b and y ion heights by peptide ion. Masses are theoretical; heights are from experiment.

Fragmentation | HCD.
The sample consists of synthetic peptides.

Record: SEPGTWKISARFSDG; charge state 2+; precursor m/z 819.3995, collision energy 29
217.082	52	b(2)
490.762	16	y(9)^2
634.325	25	y(11)^2
652.305	26	y(6)
662.836	20	y(12)^2
711.362	999	y(13)^2
739.337	151	y(7)
775.884	19	y(14)^2
781.884	37	b(14)^2
852.421	185	y(8)
899.462	14	b(8)
980.516	128	y(9)
1166.595	60	y(10)
1267.643	20	y(11)
1324.664	21	y(12)
1421.717	47	y(13)

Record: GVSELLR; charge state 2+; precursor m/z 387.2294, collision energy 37
157.097	239	b(2)
175.119	677	y(1)
244.129	21	b(3)
288.203	187	y(2)
401.287	500	y(3)
530.330	154	y(4)
617.362	999	y(5)

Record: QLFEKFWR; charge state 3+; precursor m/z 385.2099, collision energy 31
175.119	866	y(1)
318.684	241	y(4)^2
361.198	740	y(2)
456.740	252	y(6)^2
508.267	999	y(3)
518.261	82	b(4)
636.362	551	y(4)
765.404	323	y(5)